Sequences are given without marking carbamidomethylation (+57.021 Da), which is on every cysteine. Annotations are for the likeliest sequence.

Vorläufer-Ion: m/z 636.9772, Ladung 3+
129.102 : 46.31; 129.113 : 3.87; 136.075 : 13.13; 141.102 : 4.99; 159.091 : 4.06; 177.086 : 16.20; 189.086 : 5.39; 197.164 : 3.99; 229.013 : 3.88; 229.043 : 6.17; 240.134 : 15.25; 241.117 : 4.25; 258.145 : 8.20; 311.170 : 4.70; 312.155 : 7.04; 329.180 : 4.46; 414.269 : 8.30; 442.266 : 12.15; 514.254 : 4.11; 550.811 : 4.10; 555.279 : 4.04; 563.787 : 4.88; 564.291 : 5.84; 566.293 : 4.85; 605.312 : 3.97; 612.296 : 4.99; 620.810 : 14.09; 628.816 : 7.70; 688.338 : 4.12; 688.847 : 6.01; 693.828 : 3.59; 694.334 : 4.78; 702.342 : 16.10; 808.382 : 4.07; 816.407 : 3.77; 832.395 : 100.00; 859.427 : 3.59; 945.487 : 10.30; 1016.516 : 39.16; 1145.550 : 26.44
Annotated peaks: 177.086 is y2+ +SA, 514.254 is b8++, 563.787 is b9++ +V, 620.810 is b10++ +N, 702.342 is b11++ +Y, 555.279 is b9-NH3++, 612.296 is b10-NH3++, 693.828 is b11-NH3++, 129.113 is imm. R, 136.075 is imm. Y, 159.091 is imm. W, 564.291 is b9++ iso1, 694.334 is b11-NH3++ iso1
Rank 1: KNRAEQWNVNYVETSA (probable)
Modifications: none; Chemical formula: C82H125N25O28; Calculated monoisotopic mass: 1907.9126 Da; Precursor error: -1.5 ppm; Matched intensity: 22%; Bond coverage: 5 of 15; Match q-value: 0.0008; From protein: Ras-related protein Ral-A (RALA, P11233); Residues: 143-158; Organism: Homo sapiens; Measured neutral mass: 1907.910 Da

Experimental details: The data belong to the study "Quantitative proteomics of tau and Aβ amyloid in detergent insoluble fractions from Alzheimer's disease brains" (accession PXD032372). The sample originates from Homo sapiens. Sample details: material: frontal cortex; clinical group: Alzheimer's disease. Proteolytic enzyme: Lys-N. Instrument = Orbitrap Eclipse; fragmentation = HCD.